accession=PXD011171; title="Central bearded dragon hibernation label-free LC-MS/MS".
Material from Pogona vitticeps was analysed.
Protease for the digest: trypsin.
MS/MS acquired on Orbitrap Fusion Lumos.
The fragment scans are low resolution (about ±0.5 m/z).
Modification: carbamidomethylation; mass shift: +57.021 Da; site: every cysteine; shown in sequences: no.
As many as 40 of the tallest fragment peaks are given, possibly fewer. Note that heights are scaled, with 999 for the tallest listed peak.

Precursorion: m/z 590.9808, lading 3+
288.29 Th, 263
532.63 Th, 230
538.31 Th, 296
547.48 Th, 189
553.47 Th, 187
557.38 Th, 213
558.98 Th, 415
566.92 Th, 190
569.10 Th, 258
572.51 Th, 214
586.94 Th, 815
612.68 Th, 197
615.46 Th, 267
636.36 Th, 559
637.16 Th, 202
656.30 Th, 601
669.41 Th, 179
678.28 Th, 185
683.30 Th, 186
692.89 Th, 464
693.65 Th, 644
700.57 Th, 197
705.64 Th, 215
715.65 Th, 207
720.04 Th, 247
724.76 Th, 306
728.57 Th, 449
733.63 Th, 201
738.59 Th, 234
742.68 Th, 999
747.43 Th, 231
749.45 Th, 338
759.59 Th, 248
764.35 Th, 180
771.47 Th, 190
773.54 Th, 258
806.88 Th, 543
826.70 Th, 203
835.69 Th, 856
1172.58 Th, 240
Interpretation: TGEVIVTSKKESSFMK (99%)
Modified residues: none; Mass error: -1.6 ppm; Intensity explained: 49%; Organism: Pogona vitticeps; Observed mass: 1769.921 Da; Stretches of unproven order: V6-T7, S8-K10, E11-F14, M15-K16
Annotated peaks:
b3 288.29
y15^3 557.38
y10^2 or b11^2 586.94
y11^2 636.36
y12^2 692.89
b7 700.57
y6 728.57
y13-H2O^2 733.63
b14-H2O^2 738.59
y13^2 742.68
b14^2 747.43
y14^2 806.88
y15-H2O^2 826.70
y15^2 835.69
y10 or b11 1172.58